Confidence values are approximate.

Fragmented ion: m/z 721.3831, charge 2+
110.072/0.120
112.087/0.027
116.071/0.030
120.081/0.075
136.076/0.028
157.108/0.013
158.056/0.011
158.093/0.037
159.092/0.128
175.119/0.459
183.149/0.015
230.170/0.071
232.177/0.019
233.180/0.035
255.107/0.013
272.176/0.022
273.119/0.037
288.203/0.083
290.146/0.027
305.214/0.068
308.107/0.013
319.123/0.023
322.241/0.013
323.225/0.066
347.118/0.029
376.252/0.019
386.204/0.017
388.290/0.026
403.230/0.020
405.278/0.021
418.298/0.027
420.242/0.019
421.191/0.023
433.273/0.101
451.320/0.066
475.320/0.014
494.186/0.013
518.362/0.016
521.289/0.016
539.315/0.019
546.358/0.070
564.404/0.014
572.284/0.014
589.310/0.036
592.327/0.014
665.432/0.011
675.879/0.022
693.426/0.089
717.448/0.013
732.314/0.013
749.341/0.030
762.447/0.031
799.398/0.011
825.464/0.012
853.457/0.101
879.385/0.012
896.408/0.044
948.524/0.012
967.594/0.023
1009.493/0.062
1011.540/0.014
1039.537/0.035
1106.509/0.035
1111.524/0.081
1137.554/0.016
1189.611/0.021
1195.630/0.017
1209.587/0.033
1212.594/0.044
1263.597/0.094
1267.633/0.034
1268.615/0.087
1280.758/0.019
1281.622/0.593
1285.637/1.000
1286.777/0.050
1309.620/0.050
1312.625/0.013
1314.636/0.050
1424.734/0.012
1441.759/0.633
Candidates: {"[+304.2071]-QLFC[+57.0215]WLDR": "80%", "[+304.2071]-QLFC[+57.0215]WIDR": "15%"}
Leucine and isoleucine cannot be told apart here.
Measured neutral mass: 1440.752 Da
Fragment assignments, taking the likeliest candidate: 112.087 = R-NH3 immonium; 120.081 = F immonium; 157.108 = y1-H2O; 158.093 = y1-NH3; 159.092 = W immonium; 175.119 = y1; 273.119 = y2-NH3; 290.146 = y2; 305.214 = intact tag; 386.204 = y3-NH3; 403.230 = y3; 405.278 = a1; 421.191 = int(LFC[+57.0215]); 433.273 = b1; 494.186 = int(FC[+57.0215]W); 518.362 = a2; 546.358 = b2; 572.284 = y4-NH3; 589.310 = y4; 665.432 = a3; 693.426 = b3; 732.314 = y5-NH3; 749.341 = y5; 825.464 = a4; 853.457 = b4; 879.385 = y6-NH3; 896.408 = y6; 1009.493 = y7; 1011.540 = a5; 1039.537 = b5; 1441.759 = prec

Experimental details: Sample organism: Python bivittatus. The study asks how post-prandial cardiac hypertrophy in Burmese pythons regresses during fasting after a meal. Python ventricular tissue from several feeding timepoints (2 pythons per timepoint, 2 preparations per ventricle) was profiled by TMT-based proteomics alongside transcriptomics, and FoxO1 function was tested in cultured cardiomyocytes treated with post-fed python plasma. Experimental condition: material: heart ventricle tissue; mixed: pooled feeding timepoints (TMT multiplex). Enzymatic digestion was performed using trypsin. The peptides were measured on Q Exactive HF-X. These are deconvoluted peaks, so an ion of higher charge, the precursor included, can appear at its 1+ m/z.